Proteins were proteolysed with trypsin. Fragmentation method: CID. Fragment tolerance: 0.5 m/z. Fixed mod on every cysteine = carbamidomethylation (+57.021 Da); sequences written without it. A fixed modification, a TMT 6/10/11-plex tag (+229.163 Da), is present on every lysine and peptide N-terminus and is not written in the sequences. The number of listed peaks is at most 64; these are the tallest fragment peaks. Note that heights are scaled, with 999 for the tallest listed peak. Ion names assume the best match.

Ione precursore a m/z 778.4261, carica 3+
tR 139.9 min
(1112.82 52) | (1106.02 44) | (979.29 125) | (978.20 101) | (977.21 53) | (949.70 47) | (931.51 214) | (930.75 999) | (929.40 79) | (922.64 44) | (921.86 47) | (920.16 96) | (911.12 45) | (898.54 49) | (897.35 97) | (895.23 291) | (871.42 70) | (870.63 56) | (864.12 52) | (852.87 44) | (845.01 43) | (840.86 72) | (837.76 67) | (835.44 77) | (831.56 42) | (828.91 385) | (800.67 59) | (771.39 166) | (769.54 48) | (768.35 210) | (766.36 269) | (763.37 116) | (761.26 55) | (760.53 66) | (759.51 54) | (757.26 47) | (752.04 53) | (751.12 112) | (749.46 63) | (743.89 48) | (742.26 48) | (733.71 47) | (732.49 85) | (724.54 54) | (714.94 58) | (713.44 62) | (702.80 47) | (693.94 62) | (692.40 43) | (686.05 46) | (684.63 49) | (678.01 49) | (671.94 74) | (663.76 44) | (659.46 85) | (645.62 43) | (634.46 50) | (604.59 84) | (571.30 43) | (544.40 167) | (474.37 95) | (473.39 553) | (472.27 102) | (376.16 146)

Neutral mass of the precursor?
2332.256 Da, obtained as 3 × (m/z − 1.00728).

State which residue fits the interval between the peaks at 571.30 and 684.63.
A difference of 113.33 is observed; it matches leucine or isoleucine (L/I), residue mass 113.08.

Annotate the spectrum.
376.16,y_1 +K
473.39,y_2 +P
544.40,y_3 +A
659.46,y_4 +D
732.49,y_11(2+)
571.30,b_3 +EVL
684.63,b_4 +L
771.39,b_5 +S
870.63,b_6 +V
1112.82,b_8 +LE
930.75,b_15(2+)
828.91,b_13-H2O(2+)
979.29,y_16-H2O(2+) or b_16(2+)
474.37,y_2+i

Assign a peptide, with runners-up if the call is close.
EVLLSVLEDCSSLDAPK
Reliability: high
Competing matches: n/a

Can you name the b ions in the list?
b3, b4, b5, b6, b8 and b15.

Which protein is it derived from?
BLUF domain-containing protein (tex47, A0A671WNP8), residues 105 to 121.

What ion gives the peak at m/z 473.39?
What appears at m/z 473.39 is y_2, namely the last 2 residues (PK), charge 1+.

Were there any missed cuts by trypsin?
Count: 0.